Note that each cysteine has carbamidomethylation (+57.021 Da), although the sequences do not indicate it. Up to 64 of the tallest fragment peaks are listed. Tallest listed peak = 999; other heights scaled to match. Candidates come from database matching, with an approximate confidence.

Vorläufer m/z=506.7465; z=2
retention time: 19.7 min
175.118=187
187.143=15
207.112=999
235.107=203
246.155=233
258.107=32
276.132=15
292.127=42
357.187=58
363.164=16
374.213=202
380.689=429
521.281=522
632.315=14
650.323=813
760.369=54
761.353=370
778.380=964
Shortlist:
- AYQEFQAR [99%]
Modified residues: none | Formula: C45H65N13O14 | Calculated monoisotopic mass: 1011.4774 Da | Error: +1.0 ppm | Matched intensity: 100% | Order taken from the database: A1-Y2
Assignments: y1 175.118 | a2 207.112 | b2 235.107 | y2 246.155 | int(QE) 258.107 | int(FQ) 276.132 | int(YQ) 292.127 | y3-NH3 357.187 | b3 363.164 | y3 374.213 | y6-H2O++ 380.689 | y4 521.281 | y5-H2O 632.315 | y5 650.323 | y6-H2O 760.369 | y6-NH3 761.353 | y6 778.380

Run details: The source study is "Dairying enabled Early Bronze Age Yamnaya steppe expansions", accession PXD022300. Sample details: organism: Homo sapiens; material: dental calculus (ancient). Digestion enzyme: trypsin. The instrument was Q Exactive HF.